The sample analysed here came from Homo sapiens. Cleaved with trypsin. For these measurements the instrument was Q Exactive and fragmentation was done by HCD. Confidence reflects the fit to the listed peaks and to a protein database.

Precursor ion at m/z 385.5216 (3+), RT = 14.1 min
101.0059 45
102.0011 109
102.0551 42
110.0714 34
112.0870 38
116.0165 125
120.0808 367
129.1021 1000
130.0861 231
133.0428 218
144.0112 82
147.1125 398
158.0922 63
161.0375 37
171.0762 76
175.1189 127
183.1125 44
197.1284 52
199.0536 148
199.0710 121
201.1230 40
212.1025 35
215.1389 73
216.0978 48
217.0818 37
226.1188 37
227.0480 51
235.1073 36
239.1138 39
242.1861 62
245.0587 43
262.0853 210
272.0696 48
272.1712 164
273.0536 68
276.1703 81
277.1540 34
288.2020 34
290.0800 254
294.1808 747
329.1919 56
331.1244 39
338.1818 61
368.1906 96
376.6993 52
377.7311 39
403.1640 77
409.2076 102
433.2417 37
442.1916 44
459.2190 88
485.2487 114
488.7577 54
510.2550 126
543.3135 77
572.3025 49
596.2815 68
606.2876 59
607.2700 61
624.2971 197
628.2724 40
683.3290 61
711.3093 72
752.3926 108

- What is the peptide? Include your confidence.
  C[+57.0215]EIKNTDFK, almost certain

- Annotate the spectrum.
  y1 (147.1125); y2 (294.1808); y3 (409.2076); y4 (510.2550); y5 (624.2971); y6 (752.3926); y6^2 (376.6993); y7^2 (433.2417); b2 (290.0800); b3 (403.1640); y1-18 (129.1021); y1-17 (130.0861); y2-18 (276.1703); y2-17 (277.1540); y5-18 (606.2876); y5-17 (607.2700); y6-17^2 (368.1906); y8-18^2 (488.7577); b2-18 (272.0696); b5-17 (628.2724); a1 (133.0428); a2 (262.0853); internal TD-18 (199.0710); internal NT (216.0978); internal TD (217.0818); internal IK (242.1861); internal NTD (331.1244); internal KNTD (459.2190); immonium E (102.0551); immonium F (120.0808)

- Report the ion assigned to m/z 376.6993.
  Ion: y6^2. m/z: 376.6993. Corresponds to the last 6 residues (KNTDFK), charge 2+.

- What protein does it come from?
  Titin (TTN, Q8WZ42), residues 24599 to 24607.